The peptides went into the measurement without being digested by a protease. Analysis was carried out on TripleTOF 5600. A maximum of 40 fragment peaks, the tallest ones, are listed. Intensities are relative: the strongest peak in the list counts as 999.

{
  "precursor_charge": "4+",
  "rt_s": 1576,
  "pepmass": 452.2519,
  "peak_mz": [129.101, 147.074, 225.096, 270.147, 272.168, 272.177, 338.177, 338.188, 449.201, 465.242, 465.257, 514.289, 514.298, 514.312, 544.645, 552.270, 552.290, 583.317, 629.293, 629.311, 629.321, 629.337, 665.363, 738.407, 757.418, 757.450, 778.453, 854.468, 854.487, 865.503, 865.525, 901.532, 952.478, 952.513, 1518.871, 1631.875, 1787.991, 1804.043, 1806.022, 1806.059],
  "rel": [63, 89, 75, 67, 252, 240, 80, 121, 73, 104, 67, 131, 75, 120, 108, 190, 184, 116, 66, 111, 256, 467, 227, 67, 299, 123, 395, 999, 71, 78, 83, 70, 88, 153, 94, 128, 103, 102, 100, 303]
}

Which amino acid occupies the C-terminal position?
The residue is arginine (R).

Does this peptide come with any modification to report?
No reportable modification.

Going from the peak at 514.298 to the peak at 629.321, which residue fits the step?
The difference is 115.023, which corresponds to aspartate (D), residue mass 115.027.

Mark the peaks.
147.074 a2, 225.096 int. SH, 270.147 b3-H2O, 272.168 y2, 338.177 int. LSH, 465.242 int. HLVD, 514.298 y4, 544.645 b15 3+, 629.321 y5, 738.407 b7, 757.418 y6, 854.468 y7, 952.478 y8-NH3, 952.513 b9, 1518.871 y13, 1631.875 b15

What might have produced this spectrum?
SSLLSHLVDPKDLEPR
Posterior probability: 99%

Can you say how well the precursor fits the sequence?
Theory gives m/z 452.2494; the error is then +5.6 ppm.